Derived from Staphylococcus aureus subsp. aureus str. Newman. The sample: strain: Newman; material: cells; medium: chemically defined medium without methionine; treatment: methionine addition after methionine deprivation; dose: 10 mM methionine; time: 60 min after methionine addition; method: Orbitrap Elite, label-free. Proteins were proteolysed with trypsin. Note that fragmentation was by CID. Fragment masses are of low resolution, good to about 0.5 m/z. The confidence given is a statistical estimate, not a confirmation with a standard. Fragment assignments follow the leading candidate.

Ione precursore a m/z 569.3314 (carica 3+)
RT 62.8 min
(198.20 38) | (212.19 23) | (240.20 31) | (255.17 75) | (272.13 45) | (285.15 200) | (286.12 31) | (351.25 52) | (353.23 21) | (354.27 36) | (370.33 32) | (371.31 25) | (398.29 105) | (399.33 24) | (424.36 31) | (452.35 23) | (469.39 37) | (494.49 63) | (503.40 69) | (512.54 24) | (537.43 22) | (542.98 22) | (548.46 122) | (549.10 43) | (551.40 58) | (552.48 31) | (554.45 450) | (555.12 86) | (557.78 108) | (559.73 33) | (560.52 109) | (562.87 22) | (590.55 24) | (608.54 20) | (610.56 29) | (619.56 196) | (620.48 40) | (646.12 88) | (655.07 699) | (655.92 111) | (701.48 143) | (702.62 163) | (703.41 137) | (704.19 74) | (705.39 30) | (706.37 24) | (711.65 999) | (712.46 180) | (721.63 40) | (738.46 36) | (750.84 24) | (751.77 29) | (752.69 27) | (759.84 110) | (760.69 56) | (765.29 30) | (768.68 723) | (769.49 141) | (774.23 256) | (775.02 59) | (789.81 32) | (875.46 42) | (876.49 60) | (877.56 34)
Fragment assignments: {"701.48": "y7", "562.87": "y11++", "619.56": "y12++ +I", "655.07": "y13++ +A", "711.65": "y14++ +I", "768.68": "y15++ +N", "285.15": "b2 +(+57.02)-IN", "398.29": "b3 +I", "469.39": "b4 +A", "503.40": "b9++", "646.12": "b12++ or y13-H2O++", "702.62": "y14-H2O++ or b6-NH3"}
Suggested sequence: (+57.02)-INIAIHTGKPGMVIGK
Certainty: 0.75
Also possible: n/a